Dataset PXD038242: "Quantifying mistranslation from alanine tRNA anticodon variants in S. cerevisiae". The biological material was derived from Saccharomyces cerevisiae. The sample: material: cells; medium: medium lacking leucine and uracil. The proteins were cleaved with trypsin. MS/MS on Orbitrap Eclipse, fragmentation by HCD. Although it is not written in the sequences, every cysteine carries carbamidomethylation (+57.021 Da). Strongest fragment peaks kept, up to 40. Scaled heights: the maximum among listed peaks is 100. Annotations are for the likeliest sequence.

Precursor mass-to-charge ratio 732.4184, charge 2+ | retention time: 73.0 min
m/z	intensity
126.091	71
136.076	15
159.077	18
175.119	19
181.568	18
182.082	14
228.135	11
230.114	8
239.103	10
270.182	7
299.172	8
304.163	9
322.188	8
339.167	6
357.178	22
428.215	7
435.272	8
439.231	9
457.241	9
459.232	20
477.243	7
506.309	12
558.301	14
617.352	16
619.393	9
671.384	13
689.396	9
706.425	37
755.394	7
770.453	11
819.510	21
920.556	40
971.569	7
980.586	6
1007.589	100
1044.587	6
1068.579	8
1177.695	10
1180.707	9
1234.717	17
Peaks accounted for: {"175.119": "y1 +R", "322.188": "y2 +F", "435.272": "y3 +L", "506.309": "y4 +A", "619.393": "y5 +L", "706.425": "y6 +S", "819.510": "y7 +L", "920.556": "y8 +T", "1007.589": "y9 +S", "1177.695": "y10 +K(+42.01)", "1234.717": "y11 +G", "159.077": "b2 +TG", "230.114": "b3 +A", "457.241": "b5 +GK(+42.01)", "689.396": "y6-NH3", "439.231": "b5-H2O", "228.135": "int GK(+42.01)", "299.172": "int AGK(+42.01)", "126.091": "immonium K(ac)-NH3"}
Proposed sequence: TGAGK(+42.01)STLSLALFR - almost certain, 99%
Chemical formula: C65H110N18O20 | Calculated monoisotopic mass: 1462.8144 Da | Precursor mass error: +5.4 ppm | Explained intensity: 65% | Organism: Saccharomyces cerevisiae